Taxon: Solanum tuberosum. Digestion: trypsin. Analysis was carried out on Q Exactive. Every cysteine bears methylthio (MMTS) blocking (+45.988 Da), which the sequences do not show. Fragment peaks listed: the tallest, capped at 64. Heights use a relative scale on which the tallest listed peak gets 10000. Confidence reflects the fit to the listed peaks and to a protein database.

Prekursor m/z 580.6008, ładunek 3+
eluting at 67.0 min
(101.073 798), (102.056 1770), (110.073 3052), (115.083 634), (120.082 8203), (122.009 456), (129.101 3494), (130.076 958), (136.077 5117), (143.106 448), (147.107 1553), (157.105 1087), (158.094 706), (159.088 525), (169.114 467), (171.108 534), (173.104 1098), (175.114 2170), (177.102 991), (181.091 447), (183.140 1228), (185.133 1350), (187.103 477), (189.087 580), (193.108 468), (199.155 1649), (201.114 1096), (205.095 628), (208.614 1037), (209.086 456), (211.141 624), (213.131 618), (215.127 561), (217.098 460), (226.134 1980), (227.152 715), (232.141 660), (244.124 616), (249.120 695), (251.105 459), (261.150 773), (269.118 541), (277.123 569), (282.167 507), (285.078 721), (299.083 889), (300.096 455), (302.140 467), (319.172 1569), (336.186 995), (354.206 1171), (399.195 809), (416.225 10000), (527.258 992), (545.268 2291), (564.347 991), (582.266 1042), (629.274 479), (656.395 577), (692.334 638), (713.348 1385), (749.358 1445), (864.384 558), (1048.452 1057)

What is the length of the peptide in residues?
Peptide length = 15 residues.

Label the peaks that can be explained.
  232.14 y2 +GR
  319.17 y3 +S
  416.23 y4 +P
  208.61 y4 2+
  545.27 y5 +E
  692.33 y6 +F
  749.36 y7 +G
  864.38 y8 +D
  226.13 b4 2+
  564.35 b5 +I
  713.35 b6 +C
  1048.45 b9 +YDG
  158.09 y1-NH3
  399.20 y4-NH3
  527.26 y5-H2O
  177.10 GF-CO internal
  205.10 GF internal
  102.06 immonium E
  120.08 immonium F
  136.08 immonium Y

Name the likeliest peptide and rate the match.
KPQPICYDGFEPSGR
Match confidence: near certain

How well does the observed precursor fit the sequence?
Referenced to the computed m/z of 580.6008, the error is -0.1 ppm.